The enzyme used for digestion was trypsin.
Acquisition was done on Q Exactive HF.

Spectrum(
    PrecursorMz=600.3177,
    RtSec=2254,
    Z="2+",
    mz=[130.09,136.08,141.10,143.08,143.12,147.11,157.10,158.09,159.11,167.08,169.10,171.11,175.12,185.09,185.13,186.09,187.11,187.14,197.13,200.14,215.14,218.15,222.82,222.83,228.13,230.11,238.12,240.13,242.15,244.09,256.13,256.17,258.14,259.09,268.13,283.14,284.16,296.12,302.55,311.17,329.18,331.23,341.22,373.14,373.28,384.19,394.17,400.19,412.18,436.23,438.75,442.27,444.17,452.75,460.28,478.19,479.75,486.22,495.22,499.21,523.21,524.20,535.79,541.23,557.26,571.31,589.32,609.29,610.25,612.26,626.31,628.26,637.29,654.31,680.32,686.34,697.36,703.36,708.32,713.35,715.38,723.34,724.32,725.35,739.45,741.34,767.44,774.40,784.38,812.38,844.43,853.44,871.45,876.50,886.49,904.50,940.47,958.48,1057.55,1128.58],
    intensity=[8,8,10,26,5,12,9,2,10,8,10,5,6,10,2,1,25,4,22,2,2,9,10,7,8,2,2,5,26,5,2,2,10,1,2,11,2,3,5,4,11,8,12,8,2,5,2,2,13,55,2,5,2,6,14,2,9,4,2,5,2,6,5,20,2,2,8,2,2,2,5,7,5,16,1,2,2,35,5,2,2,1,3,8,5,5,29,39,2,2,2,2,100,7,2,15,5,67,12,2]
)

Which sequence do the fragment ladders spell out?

At charge 2+, a precursor m/z of 600.3177 gives a neutral mass of 1198.621 Da.

y ions: C-terminus first, starting mass water plus a proton (19.018):
y1 147.11: +128.09 = K
y2 218.15: +71.04 = A
y3 331.23: +113.08 = L/I
y4 460.28: +129.05 = E
y5 589.32: +129.04 = E
y6 703.36: +114.04 = N
y7 774.40: +71.04 = A
y8 871.45: +97.05 = P
y9 958.48: +87.03 = S
y10 1057.55: +99.07 = V
y11 1128.58: +71.03 = A
From: last y ion; to: whole peptide (MH+); difference: 71.05 = A

Beginning at a proton (1.007), read the b ions from the N-terminus:
b2 143.08: +142.07 = maybe A + A
b3 242.15: +99.07 = V
b4 329.18: +87.03 = S

AAVSPANEELAK is the matched peptide, and its calculated mass is 1198.619 Da. These steps cannot tell L from I.

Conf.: 0.99
Ions assigned:
y8 871.45
y9 958.48
y8^2 436.23
y7 774.40
y6 703.36
b3 242.15
b2 143.08
int VS 187.11
int PANEE 541.23
int PANEEL 654.31
y4 460.28
int PANE 412.18
y1 147.11
y10 1057.55
int PAN 283.14
b4 329.18
int AVS 258.14
int PA-CO 141.10
int VS-CO 159.11
int SP 185.09
int PA 169.10
int SP-CO 157.10
y2 218.15
y9^2 479.75
int SP-H2O 167.08
y3 331.23
int NEE 373.14
y5 589.32
y1-NH3 130.09
int AV 171.11
int AV-CO 143.12
y9-H2O 940.47
int NE 244.09
int AVS-H2O 240.13
y4-H2O 442.27
int NEEL 486.22
b4-H2O 311.17
int SPA-H2O 238.12
int SPA 256.13
y5-H2O 571.31
int LA 185.13
y6-NH3 686.34
y8-H2O 853.44
int VSP 284.16
int AN-CO 158.09
y2-H2O 200.14
y11 1128.58
int ANEE 444.17
int AN 186.09
b8-NH3 723.34
int EE 259.09